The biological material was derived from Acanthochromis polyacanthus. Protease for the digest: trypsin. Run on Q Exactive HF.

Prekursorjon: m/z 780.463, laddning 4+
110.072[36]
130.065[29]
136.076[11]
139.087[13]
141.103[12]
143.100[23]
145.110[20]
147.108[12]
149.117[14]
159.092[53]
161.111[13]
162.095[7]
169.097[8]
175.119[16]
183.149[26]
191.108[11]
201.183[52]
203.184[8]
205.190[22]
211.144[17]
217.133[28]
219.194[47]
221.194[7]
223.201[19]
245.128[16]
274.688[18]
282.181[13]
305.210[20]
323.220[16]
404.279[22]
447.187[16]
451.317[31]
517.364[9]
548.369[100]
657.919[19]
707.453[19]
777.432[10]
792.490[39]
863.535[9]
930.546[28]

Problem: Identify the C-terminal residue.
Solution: Lysine, i.e. K.

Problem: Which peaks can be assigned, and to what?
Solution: 451.317 -> y1, 548.369 -> y2, 274.688 -> y2(2+), 792.490 -> y4, 863.535 -> y5, 404.279 -> b1, 517.364 -> b2, 657.919 -> b6(2+), 707.453 -> b7(2+), 930.546 -> b11(2+), 141.103 -> internal-AP-28, 169.097 -> internal-AP, 183.149 -> internal-PI-28, 211.144 -> internal-PI, 217.133 -> internal-PF-28, 245.128 -> internal-PF, 282.181 -> internal-PIA, 447.187 -> internal-PSFD, 110.072 -> Imm-H, 159.092 -> Imm-W, 305.210 -> intact tag

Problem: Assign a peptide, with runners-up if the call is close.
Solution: (itraq8)-VIHK(itraq8)LDVPSFDWPIAPFPK(itraq8)
Estimated confidence: very strong

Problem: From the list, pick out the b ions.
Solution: b1, b2, b6, b7 and b11.

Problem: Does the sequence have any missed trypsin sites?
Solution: It contains 1, located after K4.

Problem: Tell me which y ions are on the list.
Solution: y1, y2, y4 and y5.